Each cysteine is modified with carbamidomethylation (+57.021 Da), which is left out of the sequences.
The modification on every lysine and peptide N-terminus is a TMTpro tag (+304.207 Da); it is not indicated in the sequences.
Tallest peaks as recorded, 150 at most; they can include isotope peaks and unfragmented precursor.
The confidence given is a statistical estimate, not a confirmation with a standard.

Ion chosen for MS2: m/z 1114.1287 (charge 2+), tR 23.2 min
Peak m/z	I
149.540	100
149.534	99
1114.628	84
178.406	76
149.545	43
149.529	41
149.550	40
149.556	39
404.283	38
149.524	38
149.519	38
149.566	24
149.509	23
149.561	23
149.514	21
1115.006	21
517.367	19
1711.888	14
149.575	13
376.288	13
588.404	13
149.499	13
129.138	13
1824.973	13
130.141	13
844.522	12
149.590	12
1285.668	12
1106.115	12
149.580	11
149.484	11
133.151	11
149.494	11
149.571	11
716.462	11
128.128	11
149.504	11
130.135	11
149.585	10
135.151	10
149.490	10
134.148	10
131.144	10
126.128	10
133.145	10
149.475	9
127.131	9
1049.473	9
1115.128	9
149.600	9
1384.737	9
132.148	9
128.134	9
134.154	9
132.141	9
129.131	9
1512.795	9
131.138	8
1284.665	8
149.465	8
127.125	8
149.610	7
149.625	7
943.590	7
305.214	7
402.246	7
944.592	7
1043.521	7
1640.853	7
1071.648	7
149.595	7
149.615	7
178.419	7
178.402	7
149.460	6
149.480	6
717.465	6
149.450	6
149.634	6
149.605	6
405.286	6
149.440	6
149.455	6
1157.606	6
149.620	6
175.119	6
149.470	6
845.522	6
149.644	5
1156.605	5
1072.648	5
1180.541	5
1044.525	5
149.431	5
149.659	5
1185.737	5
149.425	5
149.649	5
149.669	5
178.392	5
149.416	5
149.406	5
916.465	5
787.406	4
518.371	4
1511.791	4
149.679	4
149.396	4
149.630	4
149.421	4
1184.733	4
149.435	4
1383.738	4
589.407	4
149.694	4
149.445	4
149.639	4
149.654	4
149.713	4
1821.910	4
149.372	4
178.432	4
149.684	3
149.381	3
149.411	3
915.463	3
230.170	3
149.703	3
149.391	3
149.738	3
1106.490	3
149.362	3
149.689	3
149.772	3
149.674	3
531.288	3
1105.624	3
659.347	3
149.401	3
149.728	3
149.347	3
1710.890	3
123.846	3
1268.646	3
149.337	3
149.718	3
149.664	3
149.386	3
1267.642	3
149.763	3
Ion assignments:
175.119,y1
402.246,y3
531.288,y4
659.347,y5
787.406,y6
915.463,y7
1043.521,y8
1156.605,y9
1284.665,y10
1383.738,y11
1511.791,y12
1710.890,y14
404.283,b1
517.367,b2
588.404,b3
716.462,b4
844.522,b5
943.590,b6
1071.648,b7
1184.733,b8
1267.642,y10-NH3
376.288,a1
1105.624,precursor-NH3^2
305.214,tag ion
126.128,reporter
127.125,reporter
127.131,reporter
128.128,reporter
128.134,reporter
129.131,reporter
129.138,reporter
130.135,reporter
130.141,reporter
131.138,reporter
131.144,reporter
132.141,reporter
132.148,reporter
133.145,reporter
133.151,reporter
134.148,reporter
134.154,reporter
135.151,reporter
405.286,b1+i
518.371,b2+i
589.407,b3+i
717.465,b4+i
845.522,b5+i
944.592,b6+i
1044.525,y8+i
1072.648,b7+i
1157.606,y9+i
1185.737,b8+i
1268.646,y10-NH3+i
1285.668,y10+i
Proposed sequence: VIAQQVQLQQQQEQVR
Chance of being right: 90%
Calculated mass: 2226.2405 Da | Precursor error: +1.0 ppm | Matched intensity: 27% | Organism: Homo sapiens | Precursor neutral mass: 2226.243 Da | Residues whose order the peaks leave open: Q14-V15

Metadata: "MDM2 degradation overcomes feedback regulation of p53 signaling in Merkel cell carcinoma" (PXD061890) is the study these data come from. The sample was sourced from Homo sapiens. Proteolytic enzyme: trypsin. Instrument = Orbitrap Fusion Lumos; fragmentation = HCD.